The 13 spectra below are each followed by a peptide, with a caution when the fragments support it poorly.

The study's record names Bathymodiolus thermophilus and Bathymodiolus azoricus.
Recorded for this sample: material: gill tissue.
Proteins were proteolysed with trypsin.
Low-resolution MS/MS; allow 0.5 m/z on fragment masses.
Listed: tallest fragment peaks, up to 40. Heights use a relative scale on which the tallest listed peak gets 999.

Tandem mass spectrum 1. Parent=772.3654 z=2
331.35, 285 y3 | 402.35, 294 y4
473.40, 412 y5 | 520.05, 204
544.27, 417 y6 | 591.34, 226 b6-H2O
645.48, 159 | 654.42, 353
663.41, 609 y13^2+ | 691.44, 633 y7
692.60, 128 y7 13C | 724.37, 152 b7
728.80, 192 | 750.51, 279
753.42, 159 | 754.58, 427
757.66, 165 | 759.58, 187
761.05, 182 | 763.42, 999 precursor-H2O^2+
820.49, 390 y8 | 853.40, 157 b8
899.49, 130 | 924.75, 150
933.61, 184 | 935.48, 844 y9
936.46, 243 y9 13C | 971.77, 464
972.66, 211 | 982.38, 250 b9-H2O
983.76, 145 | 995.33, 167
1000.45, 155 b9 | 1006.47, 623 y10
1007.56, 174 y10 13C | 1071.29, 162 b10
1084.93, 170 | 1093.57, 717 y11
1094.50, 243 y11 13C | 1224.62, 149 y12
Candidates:
  FATMSADEFAAAGVR, 99%
Bond coverage: 11 of 14

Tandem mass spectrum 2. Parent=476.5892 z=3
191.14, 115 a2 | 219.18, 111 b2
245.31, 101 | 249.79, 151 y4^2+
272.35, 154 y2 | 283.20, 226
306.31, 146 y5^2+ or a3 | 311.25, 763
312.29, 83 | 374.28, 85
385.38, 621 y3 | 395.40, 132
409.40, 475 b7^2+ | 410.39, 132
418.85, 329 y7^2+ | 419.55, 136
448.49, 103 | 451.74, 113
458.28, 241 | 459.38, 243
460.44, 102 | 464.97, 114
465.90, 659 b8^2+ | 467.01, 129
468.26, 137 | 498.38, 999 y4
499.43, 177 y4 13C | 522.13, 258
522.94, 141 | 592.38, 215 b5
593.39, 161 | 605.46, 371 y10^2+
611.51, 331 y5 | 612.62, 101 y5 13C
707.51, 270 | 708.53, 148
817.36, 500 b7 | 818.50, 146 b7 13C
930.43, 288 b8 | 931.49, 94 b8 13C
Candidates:
  AFDEEPQIILPR, 99%
Bond coverage: 6 of 11

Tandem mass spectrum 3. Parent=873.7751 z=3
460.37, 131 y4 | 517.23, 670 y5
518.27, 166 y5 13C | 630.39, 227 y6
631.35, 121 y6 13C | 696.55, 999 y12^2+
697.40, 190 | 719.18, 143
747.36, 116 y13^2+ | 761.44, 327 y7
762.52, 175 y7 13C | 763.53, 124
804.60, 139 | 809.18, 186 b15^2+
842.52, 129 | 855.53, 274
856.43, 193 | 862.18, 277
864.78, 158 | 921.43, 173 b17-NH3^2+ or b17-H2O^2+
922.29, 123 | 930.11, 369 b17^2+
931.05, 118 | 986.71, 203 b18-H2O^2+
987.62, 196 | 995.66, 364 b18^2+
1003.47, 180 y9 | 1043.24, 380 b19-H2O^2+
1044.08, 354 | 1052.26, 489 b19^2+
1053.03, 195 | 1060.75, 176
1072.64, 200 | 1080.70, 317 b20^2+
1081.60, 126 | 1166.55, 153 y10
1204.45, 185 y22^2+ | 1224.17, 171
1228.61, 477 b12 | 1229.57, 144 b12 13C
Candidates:
  IVNVTKGDDANTPQYEIMIGDVAR, 90%
Bond coverage: 9 of 23

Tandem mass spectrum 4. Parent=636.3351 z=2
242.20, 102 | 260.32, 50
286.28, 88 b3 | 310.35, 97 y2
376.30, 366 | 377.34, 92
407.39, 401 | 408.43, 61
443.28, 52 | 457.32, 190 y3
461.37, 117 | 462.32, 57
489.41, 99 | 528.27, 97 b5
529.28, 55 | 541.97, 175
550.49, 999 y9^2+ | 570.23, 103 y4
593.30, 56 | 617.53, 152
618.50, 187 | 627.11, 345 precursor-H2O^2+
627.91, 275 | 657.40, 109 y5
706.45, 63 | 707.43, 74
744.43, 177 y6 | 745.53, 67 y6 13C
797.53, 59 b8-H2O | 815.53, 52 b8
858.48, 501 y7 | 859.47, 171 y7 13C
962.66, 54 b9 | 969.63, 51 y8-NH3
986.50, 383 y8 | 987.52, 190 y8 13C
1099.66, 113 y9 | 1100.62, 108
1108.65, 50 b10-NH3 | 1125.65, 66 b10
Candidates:
  TALQNSSIFYK, 99%
Bond coverage: 9 of 10

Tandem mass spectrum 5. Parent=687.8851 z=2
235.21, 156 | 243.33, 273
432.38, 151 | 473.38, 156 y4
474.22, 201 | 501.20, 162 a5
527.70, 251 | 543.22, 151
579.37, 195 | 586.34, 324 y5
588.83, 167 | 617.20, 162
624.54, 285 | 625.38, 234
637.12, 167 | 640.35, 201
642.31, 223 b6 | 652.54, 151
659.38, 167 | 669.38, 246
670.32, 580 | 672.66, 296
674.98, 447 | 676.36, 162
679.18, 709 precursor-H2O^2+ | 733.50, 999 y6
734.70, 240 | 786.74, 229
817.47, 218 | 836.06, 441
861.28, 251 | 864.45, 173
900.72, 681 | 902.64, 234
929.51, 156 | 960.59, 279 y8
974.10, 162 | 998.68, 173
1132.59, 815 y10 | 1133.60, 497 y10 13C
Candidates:
  LEGDNLFLNLVK, 90%
Bond coverage: 5 of 11

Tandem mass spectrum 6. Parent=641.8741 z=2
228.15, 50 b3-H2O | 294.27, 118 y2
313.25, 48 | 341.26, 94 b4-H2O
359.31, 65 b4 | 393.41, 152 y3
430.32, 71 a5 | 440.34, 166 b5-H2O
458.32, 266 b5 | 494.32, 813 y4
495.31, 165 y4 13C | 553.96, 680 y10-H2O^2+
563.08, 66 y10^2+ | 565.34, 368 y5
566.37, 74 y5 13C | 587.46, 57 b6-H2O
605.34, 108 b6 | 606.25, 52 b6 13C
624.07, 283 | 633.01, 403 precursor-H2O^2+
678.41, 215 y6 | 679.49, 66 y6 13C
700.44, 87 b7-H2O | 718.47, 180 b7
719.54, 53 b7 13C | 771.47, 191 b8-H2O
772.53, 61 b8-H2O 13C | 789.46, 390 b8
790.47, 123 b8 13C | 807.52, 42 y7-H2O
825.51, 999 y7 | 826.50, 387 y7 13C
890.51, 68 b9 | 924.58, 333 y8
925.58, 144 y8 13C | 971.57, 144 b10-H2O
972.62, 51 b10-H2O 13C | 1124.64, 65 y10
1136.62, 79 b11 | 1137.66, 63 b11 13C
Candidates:
  ASSLVFLATVFK, 99%
Bond coverage: 9 of 11

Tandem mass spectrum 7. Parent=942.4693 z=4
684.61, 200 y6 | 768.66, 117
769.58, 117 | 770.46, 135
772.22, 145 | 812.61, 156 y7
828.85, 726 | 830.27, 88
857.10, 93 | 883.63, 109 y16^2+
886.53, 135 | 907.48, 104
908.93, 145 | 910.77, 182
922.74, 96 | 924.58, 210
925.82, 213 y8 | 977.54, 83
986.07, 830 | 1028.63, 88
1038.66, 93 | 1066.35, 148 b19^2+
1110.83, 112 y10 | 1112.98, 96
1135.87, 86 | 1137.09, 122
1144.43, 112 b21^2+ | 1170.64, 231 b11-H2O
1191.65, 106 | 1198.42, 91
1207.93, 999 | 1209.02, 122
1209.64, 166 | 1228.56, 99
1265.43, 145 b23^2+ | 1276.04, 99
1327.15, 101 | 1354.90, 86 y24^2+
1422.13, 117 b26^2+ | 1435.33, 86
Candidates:
  STIENM(+15.99)PAAQEEIDDANREGVEIQGQLQPVEVIK, 90%
Bond coverage: 9 of 33

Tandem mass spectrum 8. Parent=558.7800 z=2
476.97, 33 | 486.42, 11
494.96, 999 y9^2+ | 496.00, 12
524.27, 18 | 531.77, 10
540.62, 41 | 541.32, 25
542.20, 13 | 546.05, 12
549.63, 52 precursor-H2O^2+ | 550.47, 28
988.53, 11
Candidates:
  GAPSTNEEALK, 60%

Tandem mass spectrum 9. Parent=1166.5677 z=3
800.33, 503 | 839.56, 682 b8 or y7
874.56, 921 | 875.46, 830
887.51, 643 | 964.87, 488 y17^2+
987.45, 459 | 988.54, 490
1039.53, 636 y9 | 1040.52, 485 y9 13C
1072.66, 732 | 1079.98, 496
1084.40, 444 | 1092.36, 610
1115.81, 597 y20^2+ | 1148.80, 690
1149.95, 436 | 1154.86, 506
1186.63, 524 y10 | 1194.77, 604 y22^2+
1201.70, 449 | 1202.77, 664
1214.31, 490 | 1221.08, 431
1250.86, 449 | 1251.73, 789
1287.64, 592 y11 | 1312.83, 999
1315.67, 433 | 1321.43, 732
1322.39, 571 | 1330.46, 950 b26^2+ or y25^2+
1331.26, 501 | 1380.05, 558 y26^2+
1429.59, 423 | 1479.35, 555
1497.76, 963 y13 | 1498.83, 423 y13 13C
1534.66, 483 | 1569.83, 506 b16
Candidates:
  DQPANTLVGTLSASDVDTNTPLTFTVNDTTNFK, 90%
Bond coverage: 8 of 32

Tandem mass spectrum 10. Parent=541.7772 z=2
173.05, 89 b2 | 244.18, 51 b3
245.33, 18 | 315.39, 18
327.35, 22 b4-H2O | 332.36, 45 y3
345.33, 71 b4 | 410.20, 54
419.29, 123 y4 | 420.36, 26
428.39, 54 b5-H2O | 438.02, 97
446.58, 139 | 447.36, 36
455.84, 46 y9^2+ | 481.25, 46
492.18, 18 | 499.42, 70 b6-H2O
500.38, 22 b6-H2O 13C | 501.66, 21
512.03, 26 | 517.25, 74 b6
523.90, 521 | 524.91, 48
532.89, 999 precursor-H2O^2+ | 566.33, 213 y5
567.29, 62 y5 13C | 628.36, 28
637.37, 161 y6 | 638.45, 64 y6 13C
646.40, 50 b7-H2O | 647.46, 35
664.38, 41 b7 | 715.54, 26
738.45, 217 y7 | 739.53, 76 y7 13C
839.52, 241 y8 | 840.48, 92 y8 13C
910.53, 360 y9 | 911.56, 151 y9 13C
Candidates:
  TAATTAFSNAK, 99%
Bond coverage: 7 of 10

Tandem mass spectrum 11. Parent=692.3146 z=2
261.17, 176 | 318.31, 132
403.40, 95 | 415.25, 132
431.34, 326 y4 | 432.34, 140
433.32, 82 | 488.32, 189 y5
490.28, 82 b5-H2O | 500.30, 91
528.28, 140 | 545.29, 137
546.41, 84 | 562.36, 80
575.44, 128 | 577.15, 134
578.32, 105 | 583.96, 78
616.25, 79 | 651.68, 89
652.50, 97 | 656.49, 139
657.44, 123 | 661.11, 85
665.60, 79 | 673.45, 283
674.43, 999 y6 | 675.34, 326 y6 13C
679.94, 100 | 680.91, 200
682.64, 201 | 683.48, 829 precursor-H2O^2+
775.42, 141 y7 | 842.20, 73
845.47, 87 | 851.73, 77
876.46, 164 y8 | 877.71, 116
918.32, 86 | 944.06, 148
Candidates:
  TDGSM(+15.99)TTWGNLGK, 99%
Bond coverage: 5 of 12

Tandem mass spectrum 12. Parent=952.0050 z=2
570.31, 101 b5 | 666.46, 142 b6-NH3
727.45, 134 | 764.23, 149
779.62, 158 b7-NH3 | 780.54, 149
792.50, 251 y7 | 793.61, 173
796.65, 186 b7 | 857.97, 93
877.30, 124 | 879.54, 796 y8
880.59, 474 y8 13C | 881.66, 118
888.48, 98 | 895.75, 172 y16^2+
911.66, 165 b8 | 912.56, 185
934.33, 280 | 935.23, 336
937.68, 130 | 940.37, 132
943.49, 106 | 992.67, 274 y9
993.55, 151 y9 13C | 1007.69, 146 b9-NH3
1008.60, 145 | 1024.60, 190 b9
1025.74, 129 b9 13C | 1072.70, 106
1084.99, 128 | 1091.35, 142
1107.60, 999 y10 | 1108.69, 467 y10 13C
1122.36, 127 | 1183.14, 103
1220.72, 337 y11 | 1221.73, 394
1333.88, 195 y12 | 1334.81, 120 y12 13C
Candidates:
  LNLNDLLDISSETNTLK, 90%
Bond coverage: 7 of 16

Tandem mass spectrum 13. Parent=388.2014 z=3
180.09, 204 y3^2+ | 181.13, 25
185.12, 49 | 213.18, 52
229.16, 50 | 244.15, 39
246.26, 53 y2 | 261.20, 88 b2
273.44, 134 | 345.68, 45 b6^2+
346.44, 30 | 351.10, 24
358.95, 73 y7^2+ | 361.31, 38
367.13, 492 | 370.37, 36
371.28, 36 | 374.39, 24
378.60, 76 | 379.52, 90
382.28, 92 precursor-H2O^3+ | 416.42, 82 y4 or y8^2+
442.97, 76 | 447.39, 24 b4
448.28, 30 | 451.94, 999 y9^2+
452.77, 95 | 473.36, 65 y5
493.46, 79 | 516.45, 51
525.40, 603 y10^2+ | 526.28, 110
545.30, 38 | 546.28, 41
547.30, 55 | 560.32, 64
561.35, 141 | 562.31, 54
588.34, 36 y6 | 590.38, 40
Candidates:
  IM(+15.99)ADKDGGIAR, 99%
Bond coverage: 7 of 10